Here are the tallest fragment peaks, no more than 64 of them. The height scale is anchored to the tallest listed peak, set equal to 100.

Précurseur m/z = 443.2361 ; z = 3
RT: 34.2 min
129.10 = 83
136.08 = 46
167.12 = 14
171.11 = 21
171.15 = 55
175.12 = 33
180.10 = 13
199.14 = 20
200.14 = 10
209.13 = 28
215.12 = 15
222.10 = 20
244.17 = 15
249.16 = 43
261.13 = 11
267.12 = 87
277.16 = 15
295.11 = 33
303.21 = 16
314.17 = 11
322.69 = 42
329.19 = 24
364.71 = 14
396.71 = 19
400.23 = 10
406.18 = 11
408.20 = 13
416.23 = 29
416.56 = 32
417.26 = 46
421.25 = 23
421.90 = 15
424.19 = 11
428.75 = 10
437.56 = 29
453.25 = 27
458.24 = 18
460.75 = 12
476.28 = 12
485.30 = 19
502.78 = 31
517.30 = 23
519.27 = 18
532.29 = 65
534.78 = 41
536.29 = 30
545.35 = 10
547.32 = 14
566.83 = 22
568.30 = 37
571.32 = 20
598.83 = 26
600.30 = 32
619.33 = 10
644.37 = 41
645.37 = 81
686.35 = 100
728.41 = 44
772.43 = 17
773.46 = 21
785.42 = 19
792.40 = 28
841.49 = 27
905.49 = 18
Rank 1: KMYLM[+15.9949]LDNKR (prob. 99%)
Elemental formula: C57H98N16O16S2; Precursor error: +5.8 ppm; Matched intensity: 45%; Bonds covered: 9 of 9; Precursor neutral mass: 1326.686 Da; Residues whose order the peaks leave open: none
Peaks accounted for:
175.12 y1
303.21 y2
417.26 y3
209.13 y3^2+
532.29 y4
645.37 y5
792.40 y6
396.71 y6^2+
905.49 y7
453.25 y7^2+
534.78 y8^2+
600.30 y9^2+
536.29 b4
400.23 y3-NH3
728.41 y6-CH4SO
364.71 y6-CH4SO^2+
841.49 y7-CH4SO
421.25 y7-CH4SO^2+
502.78 y8-CH4SO^2+
568.30 y9-CH4SO^2+
406.18 b3-NH3
519.27 b4-NH3
619.33 b5-CH4SO
421.90 p-CH4SO^3+
437.56 p-NH3^3+
408.20 int MYL
424.19 int YLM[+15.9949]
136.08 immonium Y

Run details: The sample material stems from Homo sapiens. The protease used was trypsin. Fragmentation = HCD.